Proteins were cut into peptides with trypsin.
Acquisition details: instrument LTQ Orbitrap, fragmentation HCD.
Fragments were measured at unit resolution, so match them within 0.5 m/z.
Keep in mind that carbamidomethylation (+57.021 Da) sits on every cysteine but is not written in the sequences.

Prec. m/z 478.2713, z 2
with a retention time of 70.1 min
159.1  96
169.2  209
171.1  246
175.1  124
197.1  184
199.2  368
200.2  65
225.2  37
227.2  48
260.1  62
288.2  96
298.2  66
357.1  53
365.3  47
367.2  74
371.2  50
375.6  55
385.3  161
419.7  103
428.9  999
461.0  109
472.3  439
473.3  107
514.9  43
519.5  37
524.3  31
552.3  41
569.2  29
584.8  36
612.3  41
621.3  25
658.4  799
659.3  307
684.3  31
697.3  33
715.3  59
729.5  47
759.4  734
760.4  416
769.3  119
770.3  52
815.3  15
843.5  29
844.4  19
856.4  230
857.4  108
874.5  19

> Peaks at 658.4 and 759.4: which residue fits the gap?
The residue mass of threonine (T) is 101.0, which matches the gap of 101.0.

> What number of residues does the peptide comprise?
Length: 8 residues.

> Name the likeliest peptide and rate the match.
1. VPTWSPLR (prob. 0.99)

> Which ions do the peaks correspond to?
- 175.1: y(1)
- 288.2: y(2)
- 385.3: y(3)
- 472.3: y(4)
- 658.4: y(5)
- 759.4: y(6)
- 856.4: y(7)
- 428.9: y(7)^2+
- 197.1: b(2)
- 298.2: b(3)
- 367.2: y(3)-H2O
- 169.2: a(2)
- 159.1: immonium W
- 473.3: y(4) M+1
- 659.3: y(5) M+1
- 760.4: y(6) M+1
- 857.4: y(7) M+1

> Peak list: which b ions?
b2 and b3.